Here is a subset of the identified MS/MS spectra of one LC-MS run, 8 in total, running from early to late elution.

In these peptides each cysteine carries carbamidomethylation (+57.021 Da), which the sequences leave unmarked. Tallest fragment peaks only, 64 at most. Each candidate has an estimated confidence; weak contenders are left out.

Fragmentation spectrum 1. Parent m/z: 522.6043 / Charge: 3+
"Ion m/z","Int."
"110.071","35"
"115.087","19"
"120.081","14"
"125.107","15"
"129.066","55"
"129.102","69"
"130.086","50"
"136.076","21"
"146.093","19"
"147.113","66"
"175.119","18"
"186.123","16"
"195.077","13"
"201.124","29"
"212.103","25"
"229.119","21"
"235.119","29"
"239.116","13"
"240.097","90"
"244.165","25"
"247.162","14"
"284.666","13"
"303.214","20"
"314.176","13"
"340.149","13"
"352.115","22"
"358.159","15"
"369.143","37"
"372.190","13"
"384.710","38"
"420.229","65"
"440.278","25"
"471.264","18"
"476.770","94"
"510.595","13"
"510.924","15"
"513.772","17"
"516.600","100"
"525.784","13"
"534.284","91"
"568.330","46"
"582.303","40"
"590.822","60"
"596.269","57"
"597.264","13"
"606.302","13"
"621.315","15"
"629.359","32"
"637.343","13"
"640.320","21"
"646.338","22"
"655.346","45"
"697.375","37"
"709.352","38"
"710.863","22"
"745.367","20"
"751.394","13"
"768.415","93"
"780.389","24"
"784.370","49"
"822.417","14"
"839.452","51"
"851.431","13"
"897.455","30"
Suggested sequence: QQELDLAAEQHRK - 99%
Elemental formula: C65H108N22O23
Calculated monoisotopic mass: 1564.7958 Da
Backbone bonds with an ion: 11 of 12
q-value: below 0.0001
Order not shown by the fragments: none
Marked peaks: [(147.113, "y1"), (303.214, "y2"), (440.278, "y3"), (568.330, "y4"), (284.666, "y4²⁺"), (697.375, "y5"), (768.415, "y6"), (384.710, "y6²⁺"), (839.452, "y7"), (420.229, "y7²⁺"), (476.770, "y8²⁺"), (534.284, "y9²⁺"), (590.822, "y10²⁺"), (655.346, "y11²⁺"), (129.102, "y1-H2O"), (130.086, "y1-NH3"), (751.394, "y6-NH3"), (822.417, "y7-NH3"), (646.338, "y11-H2O²⁺"), (710.863, "y12-NH3²⁺"), (239.116, "b2-H2O"), (240.097, "b2-NH3"), (369.143, "b3-NH3"), (596.269, "b5-H2O"), (709.352, "b6-H2O"), (780.389, "b7-H2O"), (851.431, "b8-H2O"), (516.600, "parent-H2O³⁺"), (201.124, "int. LD-CO"), (229.119, "int. LD"), (340.149, "int. ELD-H2O"), (358.159, "int. ELD"), (110.071, "imm H")]

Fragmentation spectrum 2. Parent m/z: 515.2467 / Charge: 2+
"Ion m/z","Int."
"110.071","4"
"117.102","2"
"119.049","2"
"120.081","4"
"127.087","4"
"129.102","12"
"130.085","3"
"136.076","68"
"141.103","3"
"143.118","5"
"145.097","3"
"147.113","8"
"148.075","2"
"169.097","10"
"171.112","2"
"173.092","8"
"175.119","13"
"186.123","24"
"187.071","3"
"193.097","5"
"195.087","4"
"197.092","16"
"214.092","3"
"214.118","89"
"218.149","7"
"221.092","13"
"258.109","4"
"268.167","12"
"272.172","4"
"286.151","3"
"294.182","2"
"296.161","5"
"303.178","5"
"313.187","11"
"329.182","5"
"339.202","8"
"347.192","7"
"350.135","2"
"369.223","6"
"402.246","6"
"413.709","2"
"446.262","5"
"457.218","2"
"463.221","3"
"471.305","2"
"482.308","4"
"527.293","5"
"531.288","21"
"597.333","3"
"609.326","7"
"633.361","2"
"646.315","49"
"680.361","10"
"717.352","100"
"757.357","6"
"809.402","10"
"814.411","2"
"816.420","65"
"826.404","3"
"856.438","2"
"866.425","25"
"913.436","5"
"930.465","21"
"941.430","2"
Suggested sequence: YGEAYVEAK - 99%
Elemental formula: C47H68N10O16
Calculated monoisotopic mass: 1028.4815 Da
Backbone bonds with an ion: 8 of 8
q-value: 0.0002
Protein: Synaptotagmin-12 (Syt12, Q920N7)
Order not shown by the fragments: none
Marked peaks: [(147.113, "y1"), (218.149, "y2"), (347.192, "y3"), (446.262, "y4"), (609.326, "y5"), (680.361, "y6"), (809.402, "y7"), (866.425, "y8"), (221.092, "b2"), (350.135, "b3"), (129.102, "y1-H2O"), (130.085, "y1-NH3"), (329.182, "y3-H2O"), (296.161, "y5-H2O²⁺"), (193.097, "a2"), (258.109, "int. GEA"), (463.221, "int. EAYV"), (136.076, "imm Y")]
Probably co-isolated: TAVCDIPPR, 2+, precursor 514.76. Ions: b2 173.092, y1 175.119, y2 272.172, y3 369.223, y4 482.308, y5 597.333, b7 757.357, y7 856.438

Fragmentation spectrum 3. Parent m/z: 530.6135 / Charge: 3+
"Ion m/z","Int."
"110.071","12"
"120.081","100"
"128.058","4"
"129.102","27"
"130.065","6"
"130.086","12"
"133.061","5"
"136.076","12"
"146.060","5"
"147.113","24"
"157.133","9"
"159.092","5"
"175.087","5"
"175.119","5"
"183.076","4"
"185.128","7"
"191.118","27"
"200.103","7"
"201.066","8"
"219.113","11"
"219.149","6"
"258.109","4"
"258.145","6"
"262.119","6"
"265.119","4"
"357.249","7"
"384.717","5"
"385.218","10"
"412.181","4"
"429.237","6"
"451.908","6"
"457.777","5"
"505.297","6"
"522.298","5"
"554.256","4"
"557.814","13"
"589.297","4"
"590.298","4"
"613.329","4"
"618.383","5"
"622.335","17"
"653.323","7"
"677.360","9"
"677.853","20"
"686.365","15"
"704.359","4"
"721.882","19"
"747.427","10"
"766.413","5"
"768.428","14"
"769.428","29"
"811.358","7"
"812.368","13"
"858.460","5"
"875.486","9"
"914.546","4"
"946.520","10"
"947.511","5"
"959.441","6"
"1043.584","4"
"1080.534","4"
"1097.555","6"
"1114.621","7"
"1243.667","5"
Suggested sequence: FAQEAEAARVELQK - 99%
Elemental formula: C69H112N20O23
Calculated monoisotopic mass: 1588.8209 Da
Backbone bonds with an ion: 7 of 13
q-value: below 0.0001
Protein: Neurofilament heavy polypeptide (Nefh, P19246)
Order not shown by the fragments: A7-Q13
Marked peaks: [(147.113, "y1"), (914.546, "y8"), (457.777, "y8²⁺"), (1043.584, "y9"), (522.298, "y9²⁺"), (1114.621, "y10"), (557.814, "y10²⁺"), (1243.667, "y11"), (622.335, "y11²⁺"), (686.365, "y12²⁺"), (721.882, "y13²⁺"), (219.113, "b2"), (129.102, "y1-H2O"), (130.086, "y1-NH3"), (258.145, "y2-NH3"), (613.329, "y11-H2O²⁺"), (677.360, "y12-H2O²⁺"), (677.853, "y12-NH3²⁺"), (191.118, "a2"), (200.103, "int. AQ"), (258.109, "int. QE"), (385.218, "int. RVE"), (120.081, "imm F")]

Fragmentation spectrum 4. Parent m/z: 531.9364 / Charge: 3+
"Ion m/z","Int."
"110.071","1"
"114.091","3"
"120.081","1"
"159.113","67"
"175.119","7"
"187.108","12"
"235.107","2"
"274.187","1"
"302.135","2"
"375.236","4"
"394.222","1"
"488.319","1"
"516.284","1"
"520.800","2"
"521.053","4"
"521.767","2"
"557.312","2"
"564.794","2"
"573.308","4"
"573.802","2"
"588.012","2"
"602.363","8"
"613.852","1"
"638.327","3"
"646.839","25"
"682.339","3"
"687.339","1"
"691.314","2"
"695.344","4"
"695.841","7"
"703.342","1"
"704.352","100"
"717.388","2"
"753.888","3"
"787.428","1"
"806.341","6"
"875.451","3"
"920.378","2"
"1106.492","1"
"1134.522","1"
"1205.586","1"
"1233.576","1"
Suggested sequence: SVDFNRGTDNITVR - 99%
Elemental formula: C66H108N22O24
Calculated monoisotopic mass: 1592.7907 Da
Backbone bonds with an ion: 12 of 13
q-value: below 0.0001
Order not shown by the fragments: G7-T8
Marked peaks: [(175.119, "y1"), (274.187, "y2"), (375.236, "y3"), (488.319, "y4"), (602.363, "y5"), (717.388, "y6"), (875.451, "y8"), (516.284, "y9²⁺"), (573.308, "y10²⁺"), (646.839, "y11²⁺"), (704.352, "y12²⁺"), (753.888, "y13²⁺"), (187.108, "b2"), (302.135, "b3"), (1106.492, "b10"), (564.794, "y10-NH3²⁺"), (638.327, "y11-NH3²⁺"), (695.344, "y12-H2O²⁺"), (695.841, "y12-NH3²⁺"), (159.113, "a2"), (120.081, "imm F")]

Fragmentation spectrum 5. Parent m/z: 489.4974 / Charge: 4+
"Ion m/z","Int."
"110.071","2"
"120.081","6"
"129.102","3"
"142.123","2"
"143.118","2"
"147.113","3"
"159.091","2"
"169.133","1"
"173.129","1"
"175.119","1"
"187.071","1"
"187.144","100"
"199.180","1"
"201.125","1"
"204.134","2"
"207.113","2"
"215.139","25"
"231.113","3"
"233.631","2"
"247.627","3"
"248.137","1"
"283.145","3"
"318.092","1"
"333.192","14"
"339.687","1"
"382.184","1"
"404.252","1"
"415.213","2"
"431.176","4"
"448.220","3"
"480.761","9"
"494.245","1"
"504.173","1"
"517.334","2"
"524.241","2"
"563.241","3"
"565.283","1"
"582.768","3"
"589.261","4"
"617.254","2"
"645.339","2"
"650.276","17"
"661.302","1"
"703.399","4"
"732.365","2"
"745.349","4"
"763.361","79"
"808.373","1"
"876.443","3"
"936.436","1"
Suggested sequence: REAHAILPMQFHSFDR - 90%
Elemental formula: C87H131N27O23S
Calculated monoisotopic mass: 1953.9632 Da
Backbone bonds with an ion: 9 of 15
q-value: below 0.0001
Protein: Neurobeachin (Nbea, Q9EPN1)
Order not shown by the fragments: R1-H4, P8-M9, S13-D15
Marked peaks: [(175.119, "y1"), (524.241, "y4"), (661.302, "y5"), (808.373, "y6"), (936.436, "y7"), (582.768, "y9²⁺"), (494.245, "b4"), (247.627, "b4²⁺"), (565.283, "b5"), (283.145, "b5²⁺"), (339.687, "b6²⁺"), (110.071, "imm H"), (120.081, "imm F")]
Probably co-isolated: TILSDDWK, 2+, precursor 489.25. Ions: y1 147.113, b2 215.139, y2 333.192, y3 448.220, y4 563.241, y5 650.276, y6 763.361, y7 876.443

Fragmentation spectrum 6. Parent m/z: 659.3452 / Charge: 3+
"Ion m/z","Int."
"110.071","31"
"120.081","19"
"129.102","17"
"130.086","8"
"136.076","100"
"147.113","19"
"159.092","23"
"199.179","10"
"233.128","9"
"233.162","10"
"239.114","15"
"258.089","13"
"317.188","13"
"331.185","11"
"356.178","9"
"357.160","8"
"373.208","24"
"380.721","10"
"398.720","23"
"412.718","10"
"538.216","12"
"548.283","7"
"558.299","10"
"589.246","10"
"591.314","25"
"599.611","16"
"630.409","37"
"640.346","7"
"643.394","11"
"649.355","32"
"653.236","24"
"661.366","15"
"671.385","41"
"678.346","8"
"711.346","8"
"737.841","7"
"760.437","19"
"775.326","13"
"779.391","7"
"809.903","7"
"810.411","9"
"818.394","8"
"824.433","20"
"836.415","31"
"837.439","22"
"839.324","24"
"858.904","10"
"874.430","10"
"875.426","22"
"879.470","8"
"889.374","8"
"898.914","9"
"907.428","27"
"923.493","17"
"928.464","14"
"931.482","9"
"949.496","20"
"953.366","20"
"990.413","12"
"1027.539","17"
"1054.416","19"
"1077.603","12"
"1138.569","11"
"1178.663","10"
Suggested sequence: RGATATLPCVLGTSPPSYK - 99%
Elemental formula: C86H142N24O27S
Calculated monoisotopic mass: 1975.0197 Da
Backbone bonds with an ion: 9 of 18
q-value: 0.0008
Protein: Hyaluronan and proteoglycan link protein 2 (Hapln2, Q9ESM3)
Order not shown by the fragments: R1-T6, P8-C9, P15-Y18
Marked peaks: [(147.113, "y1"), (591.314, "y5"), (678.346, "y6"), (779.391, "y7"), (836.415, "y8"), (949.496, "y9"), (558.299, "b6"), (671.385, "b7"), (928.464, "b9"), (1027.539, "b10"), (129.102, "y1-H2O"), (130.086, "y1-NH3"), (818.394, "y8-H2O"), (931.482, "y9-H2O"), (837.439, "y16-H2O²⁺"), (357.160, "int. PCV"), (136.076, "imm Y")]
Probably co-isolated: YPIEHGIITNWDDM(ox)EK, 3+, precursor 659.64. Ions: y4 538.216, b7 810.411, y6 839.324, b8 923.493, y7 953.366, y8 1054.416

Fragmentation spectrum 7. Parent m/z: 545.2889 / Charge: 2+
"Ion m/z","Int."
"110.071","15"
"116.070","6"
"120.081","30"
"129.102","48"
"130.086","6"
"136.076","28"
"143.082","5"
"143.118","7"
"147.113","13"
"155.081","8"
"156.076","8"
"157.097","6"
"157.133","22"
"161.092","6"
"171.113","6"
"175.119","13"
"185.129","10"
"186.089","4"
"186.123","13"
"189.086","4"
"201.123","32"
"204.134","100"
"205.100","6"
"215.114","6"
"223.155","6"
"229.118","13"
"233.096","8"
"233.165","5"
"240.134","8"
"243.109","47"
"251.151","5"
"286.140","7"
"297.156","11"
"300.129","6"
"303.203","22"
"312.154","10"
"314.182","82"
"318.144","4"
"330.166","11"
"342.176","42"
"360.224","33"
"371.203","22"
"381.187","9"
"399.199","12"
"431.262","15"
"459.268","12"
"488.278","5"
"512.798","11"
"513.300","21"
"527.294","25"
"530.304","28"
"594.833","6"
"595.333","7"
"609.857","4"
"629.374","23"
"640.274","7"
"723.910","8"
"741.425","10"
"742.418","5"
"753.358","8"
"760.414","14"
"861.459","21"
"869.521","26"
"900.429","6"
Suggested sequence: DITMVAGGLGR - 99%
Elemental formula: C45H80N14O15S
Calculated monoisotopic mass: 1088.5648 Da
Backbone bonds with an ion: 6 of 10
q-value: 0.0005
Protein: V-type proton ATPase subunit S1 (Atp6ap1, Q9R1Q9)
Order not shown by the fragments: D1-I2, G7-G10
Marked peaks: [(175.119, "y1"), (459.268, "y5"), (530.304, "y6"), (629.374, "y7"), (760.414, "y8"), (861.459, "y9"), (229.118, "b2"), (330.166, "b3"), (215.114, "y2-NH3"), (312.154, "b3-H2O"), (201.123, "a2")]

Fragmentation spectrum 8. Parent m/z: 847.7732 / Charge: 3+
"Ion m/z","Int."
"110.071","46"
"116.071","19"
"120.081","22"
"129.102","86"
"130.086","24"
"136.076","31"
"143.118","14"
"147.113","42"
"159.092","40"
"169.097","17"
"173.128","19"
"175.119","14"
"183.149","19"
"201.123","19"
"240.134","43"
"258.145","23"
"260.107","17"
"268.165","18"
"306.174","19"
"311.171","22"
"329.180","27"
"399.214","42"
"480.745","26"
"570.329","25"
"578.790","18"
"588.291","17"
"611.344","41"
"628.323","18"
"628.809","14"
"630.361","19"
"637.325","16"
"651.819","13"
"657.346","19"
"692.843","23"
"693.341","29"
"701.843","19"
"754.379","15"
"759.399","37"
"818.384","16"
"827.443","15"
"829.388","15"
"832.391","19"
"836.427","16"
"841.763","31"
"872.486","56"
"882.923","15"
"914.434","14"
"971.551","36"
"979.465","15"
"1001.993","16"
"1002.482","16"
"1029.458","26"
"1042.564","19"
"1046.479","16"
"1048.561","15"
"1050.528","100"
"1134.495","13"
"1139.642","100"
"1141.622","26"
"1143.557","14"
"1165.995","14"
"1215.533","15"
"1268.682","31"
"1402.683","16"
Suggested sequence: QMSVKEDLDKVEPAVIEAQNAVK - 90%
Elemental formula: C109H185N29O38S
Calculated monoisotopic mass: 2540.3156 Da
Backbone bonds with an ion: 11 of 22
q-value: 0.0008
Order not shown by the fragments: Q1-M2, S3-V4, K5-D7, L8-D9, K10-V11, P13-A14, A18-V22
Marked peaks: [(147.113, "y1"), (630.361, "y6"), (759.399, "y7"), (872.486, "y8"), (971.551, "y9"), (1139.642, "y11"), (570.329, "y11²⁺"), (1268.682, "y12"), (1048.561, "y19²⁺"), (1141.622, "y21²⁺"), (260.107, "b2"), (818.384, "b7"), (1046.479, "b9"), (637.325, "b11²⁺"), (1402.683, "b12"), (701.843, "b12²⁺"), (129.102, "y1-H2O"), (130.086, "y1-NH3"), (914.434, "b8-NH3"), (1029.458, "b9-NH3"), (578.790, "b10-H2O²⁺"), (628.323, "b11-H2O²⁺"), (628.809, "b11-NH3²⁺"), (692.843, "b12-H2O²⁺"), (693.341, "b12-NH3²⁺"), (841.763, "parent-H2O³⁺"), (169.097, "int. PA"), (240.134, "int. KE-H2O"), (258.145, "int. KE"), (268.165, "int. PAV")]

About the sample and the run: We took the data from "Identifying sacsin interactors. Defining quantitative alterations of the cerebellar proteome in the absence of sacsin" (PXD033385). The study's record names Homo sapiens and Mus musculus. Recorded for this sample: strain: C57BL/6; material: cerebellum; genotype: Sacs knockout; extract: whole tissue lysate (8 M urea); method: Orbitrap Exploris 480. The digesting enzyme was trypsin. Spectra were acquired by HCD fragmentation.